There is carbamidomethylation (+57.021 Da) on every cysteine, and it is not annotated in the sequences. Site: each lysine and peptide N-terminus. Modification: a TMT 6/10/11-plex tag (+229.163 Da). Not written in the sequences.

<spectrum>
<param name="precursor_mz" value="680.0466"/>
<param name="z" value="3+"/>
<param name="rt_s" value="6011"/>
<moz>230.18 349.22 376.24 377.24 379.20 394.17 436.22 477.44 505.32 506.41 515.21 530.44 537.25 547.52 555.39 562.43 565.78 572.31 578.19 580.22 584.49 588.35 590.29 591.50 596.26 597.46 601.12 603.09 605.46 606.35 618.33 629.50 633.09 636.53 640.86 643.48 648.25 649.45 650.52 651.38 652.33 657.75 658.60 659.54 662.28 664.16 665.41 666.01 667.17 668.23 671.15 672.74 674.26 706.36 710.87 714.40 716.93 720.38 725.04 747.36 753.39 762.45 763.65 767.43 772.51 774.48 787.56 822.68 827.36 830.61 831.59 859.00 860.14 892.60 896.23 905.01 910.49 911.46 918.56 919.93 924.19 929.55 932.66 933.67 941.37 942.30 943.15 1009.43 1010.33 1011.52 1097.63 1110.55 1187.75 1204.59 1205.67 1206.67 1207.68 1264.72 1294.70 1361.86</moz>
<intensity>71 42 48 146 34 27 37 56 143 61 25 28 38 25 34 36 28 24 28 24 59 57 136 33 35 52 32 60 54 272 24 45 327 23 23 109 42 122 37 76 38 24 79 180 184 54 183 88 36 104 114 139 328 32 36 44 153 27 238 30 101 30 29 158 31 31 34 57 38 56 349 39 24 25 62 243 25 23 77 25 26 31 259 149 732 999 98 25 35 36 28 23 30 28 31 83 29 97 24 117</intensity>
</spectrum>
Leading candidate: FQTAPPGKYPNGFR
Confidence: secure
Molecular formula: C90[13C]8H146N22[15N]2O23 | Calculated monoisotopic mass: 2037.1202 Da | Mass error: -1.1 ppm | Matched intensity: 39% | Bond coverage: 12 of 13 | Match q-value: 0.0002 | Protein's organism: Mus musculus | Measured neutral mass: 2037.118 Da
Labelled peaks: 349.22 a1 | 377.24 b1 | 379.20 y3 | 505.32 b2 | 506.41 b2 isotope | 572.31 y5-H2O | 584.49 y8^2 | 588.35 b3-H2O | 590.29 y5 | 606.35 b3 | 633.09 y9^2 | 643.48 b8^2 | 649.45 a4 | 674.26 p-H2O^3 | 716.93 y11^2 | 725.04 b9^2 | 753.39 y6 | 767.43 y12^2 | 774.48 b5 | 830.61 b11^2 | 831.59 y13^2 | 859.00 b12^2 | 910.49 b7-H2O | 932.66 b13^2 | 1110.55 y7 | 1264.72 y9 | 1361.86 y10

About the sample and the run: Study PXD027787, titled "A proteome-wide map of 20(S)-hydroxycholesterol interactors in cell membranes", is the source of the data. Organism: Mus musculus. Recorded for this sample: strain: NIH3T3; material: cell lysate; extract: biotinylated 20(S)-hydroxycholesterol probe pulldown; method: TMT6plex labelling, real-time search. Digest: trypsin. Fragmentation = CID. MS2 resolution: low (0.5 m/z tolerance).